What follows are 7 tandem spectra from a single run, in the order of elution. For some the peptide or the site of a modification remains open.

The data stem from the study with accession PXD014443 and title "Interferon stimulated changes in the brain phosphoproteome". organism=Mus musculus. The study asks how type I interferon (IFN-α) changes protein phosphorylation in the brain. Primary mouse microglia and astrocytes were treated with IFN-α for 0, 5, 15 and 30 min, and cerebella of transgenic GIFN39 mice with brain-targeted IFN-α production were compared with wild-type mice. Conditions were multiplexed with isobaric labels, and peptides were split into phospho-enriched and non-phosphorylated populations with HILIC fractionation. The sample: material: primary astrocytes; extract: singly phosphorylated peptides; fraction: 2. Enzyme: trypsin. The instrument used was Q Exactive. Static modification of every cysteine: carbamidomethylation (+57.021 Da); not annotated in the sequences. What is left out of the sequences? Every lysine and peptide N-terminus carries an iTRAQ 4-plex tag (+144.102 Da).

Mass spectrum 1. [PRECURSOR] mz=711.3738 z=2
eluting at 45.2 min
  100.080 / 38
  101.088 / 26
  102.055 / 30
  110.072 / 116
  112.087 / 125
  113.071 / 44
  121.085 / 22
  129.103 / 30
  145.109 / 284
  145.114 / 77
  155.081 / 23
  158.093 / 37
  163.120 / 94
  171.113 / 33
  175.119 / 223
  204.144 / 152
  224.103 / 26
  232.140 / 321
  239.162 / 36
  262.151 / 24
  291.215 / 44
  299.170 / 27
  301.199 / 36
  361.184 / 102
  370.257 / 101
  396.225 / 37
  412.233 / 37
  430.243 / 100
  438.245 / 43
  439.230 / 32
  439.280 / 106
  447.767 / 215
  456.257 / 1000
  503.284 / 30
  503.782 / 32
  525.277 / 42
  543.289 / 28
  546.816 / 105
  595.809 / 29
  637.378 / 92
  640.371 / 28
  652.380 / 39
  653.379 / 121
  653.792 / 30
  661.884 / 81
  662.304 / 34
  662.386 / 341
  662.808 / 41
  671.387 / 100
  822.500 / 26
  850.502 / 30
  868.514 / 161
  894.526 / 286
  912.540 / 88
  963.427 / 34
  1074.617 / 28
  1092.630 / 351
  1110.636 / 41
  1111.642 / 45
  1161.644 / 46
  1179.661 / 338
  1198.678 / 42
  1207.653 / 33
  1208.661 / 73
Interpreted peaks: 175.119 is y1 +R | 262.151 is y2 +S | 456.257 is y4 +PP | 595.809 is y9^2+ | 232.140 is b1 +S | 430.243 is b3 +PT | 158.093 is y1-17 | 438.245 is y4-18 | 439.230 is y4-17 | 525.277 is y5-98 | 894.526 is y7-98 | 447.767 is y7-98^2+ | 1092.630 is y9-98 | 546.816 is y9-98^2+ | 412.233 is b3-18 | 868.514 is b6-98 | 204.144 is a1 | 301.199 is a2 | 662.386 is precursor-98^2+ | 370.257 is int. PK | 112.087 is Imm-R-17 | 145.109 is cleaved tag
Top candidate: SPTPKS(+79.97)PPSR, 99%
Error: +0.8 ppm
Intensity explained: 63%

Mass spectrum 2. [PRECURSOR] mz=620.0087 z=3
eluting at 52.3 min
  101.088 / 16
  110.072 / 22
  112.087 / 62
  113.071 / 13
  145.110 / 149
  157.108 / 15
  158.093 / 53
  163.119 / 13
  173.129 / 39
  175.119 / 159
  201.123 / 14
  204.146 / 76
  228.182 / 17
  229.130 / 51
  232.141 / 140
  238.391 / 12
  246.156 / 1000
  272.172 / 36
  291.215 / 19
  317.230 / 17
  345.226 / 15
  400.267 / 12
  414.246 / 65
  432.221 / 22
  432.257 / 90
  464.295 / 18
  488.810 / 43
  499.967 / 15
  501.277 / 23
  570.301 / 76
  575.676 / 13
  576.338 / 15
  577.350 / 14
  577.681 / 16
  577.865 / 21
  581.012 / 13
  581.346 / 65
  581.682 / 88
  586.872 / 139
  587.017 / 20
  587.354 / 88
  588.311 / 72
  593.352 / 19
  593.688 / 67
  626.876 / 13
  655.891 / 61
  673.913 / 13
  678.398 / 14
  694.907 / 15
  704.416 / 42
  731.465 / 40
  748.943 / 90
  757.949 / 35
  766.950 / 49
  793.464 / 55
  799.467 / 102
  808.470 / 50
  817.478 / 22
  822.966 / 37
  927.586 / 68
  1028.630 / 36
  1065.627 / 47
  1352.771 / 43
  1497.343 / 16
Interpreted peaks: 175.119 is y1 +R | 246.156 is y2 +A | 432.221 is y4 +AD | 704.416 is y5 +K | 488.810 is y6^2+ +K | 586.872 is y8^2+ +PV | 232.141 is b1 +S | 345.226 is b2 +L | 432.257 is b3 +S | 157.108 is y1-18 | 158.093 is y1-17 | 229.130 is y2-17 | 577.865 is y8-18^2+ | 414.246 is b3-18 | 501.277 is b4-18 | 588.311 is b5-98 | 757.949 is b11-98^2+ | 793.464 is b12-98^2+ | 204.146 is a1 | 317.230 is a2 | 587.354 is precursor-98^3+ | 173.129 is int. LS-28 | 201.123 is int. LS | 731.465 is int. KKAD | 927.586 is int. PVKKAD | 112.087 is Imm-R-17 | 145.110 is cleaved tag
Top candidate: SLSSS(+79.97)PVKKADAR, 70%; SLSS(+79.97)SPVKKADAR, 15%; SLS(+79.97)SSPVKKADAR, 10%
Same sequence; the site is what is uncertain.

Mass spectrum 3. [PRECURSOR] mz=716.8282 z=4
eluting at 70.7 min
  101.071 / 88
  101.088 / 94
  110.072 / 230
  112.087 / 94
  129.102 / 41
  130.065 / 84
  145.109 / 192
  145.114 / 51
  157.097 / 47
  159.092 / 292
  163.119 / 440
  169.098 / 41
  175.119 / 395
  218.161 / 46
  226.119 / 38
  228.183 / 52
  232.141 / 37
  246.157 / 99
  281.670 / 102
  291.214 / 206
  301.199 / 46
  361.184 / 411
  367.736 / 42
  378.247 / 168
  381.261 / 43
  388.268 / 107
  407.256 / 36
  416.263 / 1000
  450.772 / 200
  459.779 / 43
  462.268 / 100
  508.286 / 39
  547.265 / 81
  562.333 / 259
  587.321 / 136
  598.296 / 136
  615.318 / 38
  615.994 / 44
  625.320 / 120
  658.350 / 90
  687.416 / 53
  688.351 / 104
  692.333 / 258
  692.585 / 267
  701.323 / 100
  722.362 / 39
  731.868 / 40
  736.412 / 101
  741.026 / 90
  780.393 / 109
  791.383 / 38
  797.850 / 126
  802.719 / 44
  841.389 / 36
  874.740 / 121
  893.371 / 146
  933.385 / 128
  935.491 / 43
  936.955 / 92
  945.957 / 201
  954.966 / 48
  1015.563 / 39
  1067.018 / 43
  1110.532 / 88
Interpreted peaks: 175.119 is y1 +R | 462.268 is y4 +SSL | 367.736 is y5^2+ +K | 416.263 is y6^2+ +P | 246.157 is b1 +T | 361.184 is b2 +D | 547.265 is b3 +W | 893.371 is b7 | 407.256 is y6-18^2+ | 450.772 is y7-98^2+ | 1015.563 is y8-98 | 508.286 is y8-98^2+ | 587.321 is y10-98^2+ | 688.351 is y12-98^2+ | 731.868 is y13-98^2+ | 780.393 is y14-98^2+ | 1067.018 is y20-98^2+ | 1110.532 is y21-98^2+ | 218.161 is a1 | 692.333 is precursor-98^4+ | 112.087 is Imm-R-17 | 159.092 is Imm-W | 145.109 is cleaved tag | 692.585 is precursor-98^4+ M+1
Top candidate: TDWSSGDASRPSSDSADS(+79.97)PKSSLR, 98%
Error: -1.0 ppm
Intensity explained: 52%

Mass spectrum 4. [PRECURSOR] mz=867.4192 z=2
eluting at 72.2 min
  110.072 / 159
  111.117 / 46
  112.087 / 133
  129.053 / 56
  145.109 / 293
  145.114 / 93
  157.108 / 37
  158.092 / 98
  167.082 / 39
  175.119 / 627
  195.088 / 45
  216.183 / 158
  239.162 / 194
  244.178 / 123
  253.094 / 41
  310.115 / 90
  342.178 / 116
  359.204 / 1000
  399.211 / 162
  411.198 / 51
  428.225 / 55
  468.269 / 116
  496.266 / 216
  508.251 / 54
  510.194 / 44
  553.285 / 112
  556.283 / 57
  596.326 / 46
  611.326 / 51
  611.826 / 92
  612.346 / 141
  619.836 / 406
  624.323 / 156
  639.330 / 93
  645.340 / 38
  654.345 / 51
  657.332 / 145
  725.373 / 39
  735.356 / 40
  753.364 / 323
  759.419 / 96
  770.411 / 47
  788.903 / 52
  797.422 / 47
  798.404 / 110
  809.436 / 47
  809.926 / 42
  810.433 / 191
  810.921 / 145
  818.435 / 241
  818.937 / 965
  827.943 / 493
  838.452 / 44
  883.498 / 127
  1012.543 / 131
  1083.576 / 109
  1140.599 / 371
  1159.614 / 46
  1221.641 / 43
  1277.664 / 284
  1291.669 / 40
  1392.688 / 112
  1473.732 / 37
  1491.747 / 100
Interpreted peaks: 175.119 is y1 +R | 244.178 is b1 +V | 359.204 is b2 +D | 496.266 is b3 +H | 553.285 is b4 +G | 624.323 is b5 +A | 753.364 is b6 +E | 157.108 is y1-18 | 158.092 is y1-17 | 342.178 is y3-17 | 428.225 is y4-98 | 556.283 is y5-98 | 657.332 is y6-98 | 770.411 is y7-98 | 883.498 is y8-98 | 1012.543 is y9-98 | 1083.576 is y10-98 | 1140.599 is y11-98 | 1392.688 is y13-98 | 735.356 is b6-18 | 1277.664 is b11-98 | 639.330 is b11-98^2+ | 216.183 is a1 | 468.269 is a3 | 596.326 is a5 | 725.373 is a6 | 818.435 is precursor-98^2+ | 195.088 is int. HG | 253.094 is int. DH | 310.115 is int. DHG | 510.194 is int. ITQS(+79.97) | 110.072 is Imm-H | 112.087 is Imm-R-17 | 145.109 is cleaved tag
Top candidate: VDHGAEIITQS(+79.97)PSR, 80%; VDHGAEIITQSPS(+79.97)R, 15%
Same sequence; the site is what is uncertain.

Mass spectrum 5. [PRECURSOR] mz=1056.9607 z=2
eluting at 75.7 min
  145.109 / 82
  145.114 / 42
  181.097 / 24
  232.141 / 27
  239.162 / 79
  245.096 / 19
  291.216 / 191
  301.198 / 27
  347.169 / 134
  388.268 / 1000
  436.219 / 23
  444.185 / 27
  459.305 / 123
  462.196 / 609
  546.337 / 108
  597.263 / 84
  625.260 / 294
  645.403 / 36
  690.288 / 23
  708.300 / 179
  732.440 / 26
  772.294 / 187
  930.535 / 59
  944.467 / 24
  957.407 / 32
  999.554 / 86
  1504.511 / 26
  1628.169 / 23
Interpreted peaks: 291.216 is y1 +K | 388.268 is y2 +P | 459.305 is y3 +A | 546.337 is y4 +S | 645.403 is y5 +V | 732.440 is y6 +S | 930.535 is y8 +PT | 232.141 is b1 +S | 347.169 is b2 +D | 462.196 is b3 +D | 625.260 is b4 +Y | 772.294 is b5 +M(+15.99) | 999.554 is y9-98 | 444.185 is b3-18 | 708.300 is b5-64 | 597.263 is a4 | 245.096 is int. M(+15.99)P | 145.109 is cleaved tag
Top candidate: SDDYM(+15.99)PM(+15.99)S(+79.97)PTSVSAPK, 99%
Error: +1.5 ppm
Intensity explained: 91%

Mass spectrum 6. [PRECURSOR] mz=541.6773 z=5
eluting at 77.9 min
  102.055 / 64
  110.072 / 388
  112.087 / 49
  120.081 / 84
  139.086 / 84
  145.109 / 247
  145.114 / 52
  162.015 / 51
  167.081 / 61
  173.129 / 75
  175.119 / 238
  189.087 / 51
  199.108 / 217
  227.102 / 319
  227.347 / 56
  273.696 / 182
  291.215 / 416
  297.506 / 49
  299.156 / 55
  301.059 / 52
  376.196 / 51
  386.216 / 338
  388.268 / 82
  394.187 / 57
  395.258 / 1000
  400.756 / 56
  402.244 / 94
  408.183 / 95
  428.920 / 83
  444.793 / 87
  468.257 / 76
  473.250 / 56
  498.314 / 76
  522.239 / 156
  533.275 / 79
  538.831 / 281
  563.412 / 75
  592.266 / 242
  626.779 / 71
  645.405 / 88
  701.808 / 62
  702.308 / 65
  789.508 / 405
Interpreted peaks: 291.215 is y1 +K | 563.412 is y2 +K | 789.508 is y4 +PE | 395.258 is y4^2+ | 444.793 is y5^2+ +V | 538.831 is y7^2+ +ST | 408.183 is b6^2+ | 522.239 is b8^2+ +LD | 701.808 is b12^2+ | 273.696 is y2-17^2+ | 386.216 is b3-98 | 473.250 is b8-98^2+ | 592.266 is b10-18^2+ | 189.087 is int. TS | 199.108 is int. PE-28 | 227.102 is int. PE | 402.244 is int. EK | 102.055 is Imm-E | 110.072 is Imm-H | 145.109 is cleaved tag | 702.308 is b12^2+ M+1
Top candidate: ATS(+79.97)PPHLDGTSNPESTVPEKK, 80%; AT(+79.97)SPPHLDGTSNPESTVPEKK, 10%
Same sequence; the site is what is uncertain.

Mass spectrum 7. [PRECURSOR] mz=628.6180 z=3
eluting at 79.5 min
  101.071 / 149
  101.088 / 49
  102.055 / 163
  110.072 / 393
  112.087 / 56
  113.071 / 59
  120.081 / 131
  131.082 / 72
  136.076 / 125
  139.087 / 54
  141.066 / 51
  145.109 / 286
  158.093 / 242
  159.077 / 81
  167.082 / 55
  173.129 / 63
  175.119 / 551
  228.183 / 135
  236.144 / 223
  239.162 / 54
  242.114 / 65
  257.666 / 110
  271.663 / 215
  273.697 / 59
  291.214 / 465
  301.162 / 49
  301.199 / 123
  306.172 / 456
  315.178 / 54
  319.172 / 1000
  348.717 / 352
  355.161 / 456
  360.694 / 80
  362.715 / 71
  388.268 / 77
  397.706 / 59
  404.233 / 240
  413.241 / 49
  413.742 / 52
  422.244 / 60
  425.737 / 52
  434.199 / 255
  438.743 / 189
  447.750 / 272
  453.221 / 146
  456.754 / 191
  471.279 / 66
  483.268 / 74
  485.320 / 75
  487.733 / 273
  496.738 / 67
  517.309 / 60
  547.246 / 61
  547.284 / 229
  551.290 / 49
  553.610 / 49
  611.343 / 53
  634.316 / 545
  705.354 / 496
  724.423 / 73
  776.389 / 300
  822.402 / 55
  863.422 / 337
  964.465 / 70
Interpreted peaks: 175.119 is y1 +R | 319.172 is y3 +GS | 434.199 is y4 +D | 547.284 is y5 +I | 634.316 is y6 +S | 705.354 is y7 +A | 776.389 is y8 +A | 863.422 is y9 +S | 964.465 is y10 +T | 158.093 is y1-17 | 301.162 is y3-18 | 471.279 is b3-98 | 236.144 is b3-98^2+ | 271.663 is b4-98^2+ | 355.161 is b5-98^2+ | 822.402 is b6-98 | 131.082 is int. SA-28 | 141.066 is int. SA-18 | 159.077 is int. SA | 112.087 is Imm-R-17 | 145.109 is cleaved tag
Top candidate: SRT(+79.97)AS(+79.97)LTSAASIDGSR, 60%; S(+79.97)RTAS(+79.97)LTSAASIDGSR, 35%
Same sequence; the site is what is uncertain.